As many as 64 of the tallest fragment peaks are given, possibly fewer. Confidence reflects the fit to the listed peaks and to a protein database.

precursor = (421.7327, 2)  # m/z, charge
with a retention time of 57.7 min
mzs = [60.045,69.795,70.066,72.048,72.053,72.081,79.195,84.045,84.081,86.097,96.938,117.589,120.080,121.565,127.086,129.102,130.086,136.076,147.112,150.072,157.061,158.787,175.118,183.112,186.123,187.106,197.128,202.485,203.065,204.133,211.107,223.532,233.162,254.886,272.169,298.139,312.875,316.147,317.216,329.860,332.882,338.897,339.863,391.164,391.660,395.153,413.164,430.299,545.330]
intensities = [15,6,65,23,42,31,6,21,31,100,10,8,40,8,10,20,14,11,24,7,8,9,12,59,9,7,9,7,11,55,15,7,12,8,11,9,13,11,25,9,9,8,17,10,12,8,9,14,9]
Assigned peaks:
  147.112 y1+
  204.133 y2+
  317.216 y3+
  430.299 y4+
  545.330 y5+
  211.107 b2+
  298.139 b3+
  413.164 b4+
  129.102 y1-H2O+
  130.086 y1-NH3+
  186.123 y2-H2O+
  187.106 y2-NH3+
  395.153 b4-H2O+
  84.045 a1+
  183.112 a2+
  203.065 SD internal
  316.147 SDI internal
  60.045 Imm-S
  72.081 Imm-V
  84.081 Imm-K-NH3
  86.097 Imm-L/I
Peptide: [-17.0265]-QVSDILGK [0.99]
Modifications: cyclisation to pyroglutamate on the N-terminus | Formula: C37H63N9O13 | Theoretical neutral mass: 841.4545 Da | Intensity explained: 55% | Bonds covered: 6 of 7 | Protein match: Lon protease (lon, A0A0K2GGH6) | Organism: Nitrospira moscoviensis | Neutral mass: 841.451 Da | Residues the ladder does not order: Q1-V2

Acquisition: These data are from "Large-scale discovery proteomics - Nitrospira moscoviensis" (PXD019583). Source species: Nitrospira moscoviensis. The sample: run type: fraction series; strain: M-1; genome: NZ_CP011801.1; material: cells; medium: NOB mineral salts medium with nitrite; setting: membrane bioreactor, steady state; extract: soluble protein fraction, high pH reversed-phase fractionated; fraction: high pH fraction 3. Cleavage enzyme: trypsin. MS/MS acquired on Q Exactive.